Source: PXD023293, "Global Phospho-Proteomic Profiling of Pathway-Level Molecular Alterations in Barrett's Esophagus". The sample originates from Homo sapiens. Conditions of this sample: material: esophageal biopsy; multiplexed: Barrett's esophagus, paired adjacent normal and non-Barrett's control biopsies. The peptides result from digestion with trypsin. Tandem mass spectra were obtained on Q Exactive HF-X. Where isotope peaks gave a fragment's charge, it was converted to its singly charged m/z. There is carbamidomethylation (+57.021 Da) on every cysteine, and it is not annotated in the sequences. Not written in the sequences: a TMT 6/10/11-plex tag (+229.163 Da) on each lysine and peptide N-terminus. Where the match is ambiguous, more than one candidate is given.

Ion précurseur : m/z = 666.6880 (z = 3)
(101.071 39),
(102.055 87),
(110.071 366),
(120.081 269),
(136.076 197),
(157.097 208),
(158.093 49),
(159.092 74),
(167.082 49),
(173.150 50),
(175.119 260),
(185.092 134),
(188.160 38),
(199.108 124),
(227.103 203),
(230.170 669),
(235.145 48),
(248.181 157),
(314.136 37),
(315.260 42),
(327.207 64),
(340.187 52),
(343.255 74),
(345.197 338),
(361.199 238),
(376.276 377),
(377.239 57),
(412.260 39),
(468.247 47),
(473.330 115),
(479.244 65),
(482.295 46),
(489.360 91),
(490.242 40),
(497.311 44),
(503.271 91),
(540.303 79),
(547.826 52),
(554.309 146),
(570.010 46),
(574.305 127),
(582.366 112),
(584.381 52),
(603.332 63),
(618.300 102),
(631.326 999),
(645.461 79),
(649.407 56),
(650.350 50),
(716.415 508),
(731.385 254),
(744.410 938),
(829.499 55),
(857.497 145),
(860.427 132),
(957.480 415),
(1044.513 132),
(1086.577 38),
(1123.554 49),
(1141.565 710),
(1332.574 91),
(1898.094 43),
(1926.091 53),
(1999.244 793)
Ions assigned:
* 175.119 = y_1
* 361.199 = y_2
* 490.242 = y_3
* 618.300 = y_4
* 731.385 = y_5
* 860.427 = y_6
* 957.480 = y_7
* 479.244 = y_7(2+)
* 1044.513 = y_8
* 1141.565 = y_9
* 345.197 = b_1
* 503.271 = b_3
* 574.305 = b_4
* 631.326 = b_5
* 744.410 = b_6
* 857.497 = b_7
* 158.093 = y_1-NH3
* 1123.554 = y_9-H2O
* 603.332 = a_5
* 716.415 = a_6
* 829.499 = a_7
* 157.097 = internal-PS-CO
* 167.082 = internal-PS-H2O
* 185.092 = internal-PS
* 199.108 = internal-PE-CO
* 227.103 = internal-PE
* 314.136 = internal-SPE
* 340.187 = internal-PEL
* 468.247 = internal-PELQ
* 101.071 = immonium Q
* 102.055 = immonium E
* 159.092 = immonium W
* 230.170 = intact tag
Matches:
  N(deam)GTAGLIPSPELQEWR [99%]
Elemental formula: C86[13C]4H141N22[15N]O28 | Calculated monoisotopic mass: 1997.0421 Da | Precursor mass error: +0.0 ppm | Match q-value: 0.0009 | Measured neutral mass: 1997.042 Da